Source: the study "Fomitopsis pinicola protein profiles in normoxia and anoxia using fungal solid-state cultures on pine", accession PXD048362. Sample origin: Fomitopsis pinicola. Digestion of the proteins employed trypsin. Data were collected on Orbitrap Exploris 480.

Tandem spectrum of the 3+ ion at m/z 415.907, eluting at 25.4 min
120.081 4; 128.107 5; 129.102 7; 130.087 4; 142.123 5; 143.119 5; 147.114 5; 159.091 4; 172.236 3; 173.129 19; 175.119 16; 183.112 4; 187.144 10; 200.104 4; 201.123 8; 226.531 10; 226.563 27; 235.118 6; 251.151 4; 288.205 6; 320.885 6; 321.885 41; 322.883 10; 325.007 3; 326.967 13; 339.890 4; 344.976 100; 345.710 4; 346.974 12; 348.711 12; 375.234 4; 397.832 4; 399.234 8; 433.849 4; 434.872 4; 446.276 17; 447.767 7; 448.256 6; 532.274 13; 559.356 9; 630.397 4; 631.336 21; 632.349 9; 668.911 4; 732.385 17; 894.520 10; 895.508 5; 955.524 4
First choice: LTHPTHIASLR 99%
Modified residues: none | Formula: C55H92N18O15 | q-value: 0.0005 | Source protein: Protein kinase domain-containing protein (FOMPIDRAFT_1170595, S8DKX1) | Residues: 438-448
Interpreted peaks: 175.119: y1+; 187.144: a2+; 288.205: y2+; 348.711: y6++; 375.234: y3+; 399.234: y7++; 446.276: y4+; 447.767: y8++; 559.356: y5+; 894.520: y8+